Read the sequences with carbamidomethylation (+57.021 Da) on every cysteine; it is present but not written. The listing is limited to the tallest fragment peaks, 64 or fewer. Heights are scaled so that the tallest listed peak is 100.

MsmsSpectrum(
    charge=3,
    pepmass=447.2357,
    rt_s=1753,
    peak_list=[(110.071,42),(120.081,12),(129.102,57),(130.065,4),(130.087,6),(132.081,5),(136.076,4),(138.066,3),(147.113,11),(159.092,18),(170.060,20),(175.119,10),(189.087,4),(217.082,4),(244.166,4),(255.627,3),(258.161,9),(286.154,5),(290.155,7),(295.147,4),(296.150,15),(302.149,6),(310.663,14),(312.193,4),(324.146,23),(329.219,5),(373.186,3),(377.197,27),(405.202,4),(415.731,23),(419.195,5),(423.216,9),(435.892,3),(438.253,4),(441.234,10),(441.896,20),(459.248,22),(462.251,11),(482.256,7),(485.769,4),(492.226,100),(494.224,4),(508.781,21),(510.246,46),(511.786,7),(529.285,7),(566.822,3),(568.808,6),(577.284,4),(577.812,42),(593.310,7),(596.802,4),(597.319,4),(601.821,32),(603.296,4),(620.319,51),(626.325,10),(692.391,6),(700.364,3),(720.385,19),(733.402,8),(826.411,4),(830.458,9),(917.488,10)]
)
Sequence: HWVSPLKDAMR, probability 99%
PTMs: none; Molecular formula: C60H94N18O15S; Monoisotopic mass: 1338.6867 Da; Precursor error: -1.0 ppm; Explained intensity: 66%; Bonds covered: 9 of 10; Precursor neutral mass: 1338.685 Da
Annotated peaks: {"y4": 492.226, "y5": 620.319, "b4": 510.246, "imm H": 110.071, "y10²⁺": 601.821, "y3": 377.197, "y7²⁺": 415.731, "b2": 324.146, "y8²⁺": 459.248, "y9²⁺": 508.781, "b6": 720.385, "imm W": 159.092, "a2": 296.150, "y5²⁺": 310.663, "precursor-H2O³⁺": 441.234, "y8": 917.488, "y1": 175.119, "int. WV-CO": 258.161, "b3": 423.216, "y7": 830.458, "y6": 733.402, "y10-NH3²⁺": 593.310, "b8²⁺": 482.256, "a6": 692.391, "y5-NH3²⁺": 302.149, "int. WV": 286.154, "b3-H2O": 405.202, "b5-H2O²⁺": 295.147, "y5-NH3": 603.296, "b4²⁺": 255.627, "int. WVS": 373.186}

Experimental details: How were the ions fragmented? By HCD. These are synthetic peptides, not a digest.